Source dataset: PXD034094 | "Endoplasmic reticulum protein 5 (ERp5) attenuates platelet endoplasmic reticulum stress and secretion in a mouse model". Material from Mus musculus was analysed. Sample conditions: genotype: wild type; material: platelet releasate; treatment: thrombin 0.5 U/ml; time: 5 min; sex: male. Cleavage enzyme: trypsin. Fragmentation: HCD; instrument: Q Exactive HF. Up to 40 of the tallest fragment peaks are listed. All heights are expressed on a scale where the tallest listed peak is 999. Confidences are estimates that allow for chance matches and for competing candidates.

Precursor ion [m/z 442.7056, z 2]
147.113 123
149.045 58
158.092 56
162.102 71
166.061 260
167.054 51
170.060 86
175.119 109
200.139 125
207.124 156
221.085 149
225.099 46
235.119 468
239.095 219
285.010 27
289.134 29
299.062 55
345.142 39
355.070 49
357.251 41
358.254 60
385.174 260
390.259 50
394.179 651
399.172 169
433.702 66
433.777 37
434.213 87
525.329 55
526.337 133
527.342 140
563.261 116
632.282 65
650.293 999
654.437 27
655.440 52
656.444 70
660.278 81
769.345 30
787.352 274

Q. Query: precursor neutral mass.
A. 883.397 Da, the result of (m/z minus 1.00728) times 2.

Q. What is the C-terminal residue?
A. That is arginine (R).

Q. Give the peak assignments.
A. y1 +R 175.119, y4 +EQM 563.261, y5 +S 650.293, y6 +H 787.352, y6^2 394.179, b2 +PH 235.119, y1-17 158.092, y2-17 289.134, y5-18 632.282, y6-18 769.345, y6-18^2 385.174, a2 207.124, precursor-18^2 433.702, int(HS) 225.099, int(SEQ) 345.142

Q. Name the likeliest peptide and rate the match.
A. PHSEQMR (almost certain, 99%)

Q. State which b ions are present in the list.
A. b2.

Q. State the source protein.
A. Apolipoprotein A-I (Apoa1, Q00623), residues 188 to 194.

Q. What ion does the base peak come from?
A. The peak at m/z 650.293 comes from y5, that is, the last 5 residues (SEQMR), charge 1+.

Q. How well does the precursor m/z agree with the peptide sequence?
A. Referenced to the computed m/z of 442.7058, the error is -0.4 ppm.